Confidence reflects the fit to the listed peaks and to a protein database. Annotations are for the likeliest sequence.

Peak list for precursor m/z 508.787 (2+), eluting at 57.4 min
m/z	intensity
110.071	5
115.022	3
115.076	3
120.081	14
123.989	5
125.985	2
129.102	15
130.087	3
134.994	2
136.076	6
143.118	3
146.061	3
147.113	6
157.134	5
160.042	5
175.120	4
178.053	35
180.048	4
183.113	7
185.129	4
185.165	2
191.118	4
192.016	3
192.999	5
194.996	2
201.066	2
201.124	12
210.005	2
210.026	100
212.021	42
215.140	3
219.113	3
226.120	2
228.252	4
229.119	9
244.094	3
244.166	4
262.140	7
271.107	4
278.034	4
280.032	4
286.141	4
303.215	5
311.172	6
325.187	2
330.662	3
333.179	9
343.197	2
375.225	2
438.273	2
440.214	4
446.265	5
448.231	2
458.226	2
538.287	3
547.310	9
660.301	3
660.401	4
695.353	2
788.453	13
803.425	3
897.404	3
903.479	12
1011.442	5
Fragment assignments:
- 129.102: y1-H2O
- 788.453: y8
- 201.124: a2
- 903.479: y9
- 229.119: b2
- 333.179: y3
- 547.310: y5
- 262.140: y2
- 147.113: y1
- 446.265: y4
- 660.401: y6
- 286.141: b3
- 244.094: internal DGA
- 130.087: y1-NH3
- 343.197: internal GALT
Putative peptide: LDGALTIADK
Match confidence: secure, 99%
Mods: none
Formula: C44H77N11O16
Calculated monoisotopic mass: 1015.5550 Da
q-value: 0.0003
Order not fixed by the main ion series: none

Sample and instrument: Species sampled: Temnothorax nylanderi. Digestion of the proteins employed trypsin. These are HCD spectra acquired on Q Exactive HF.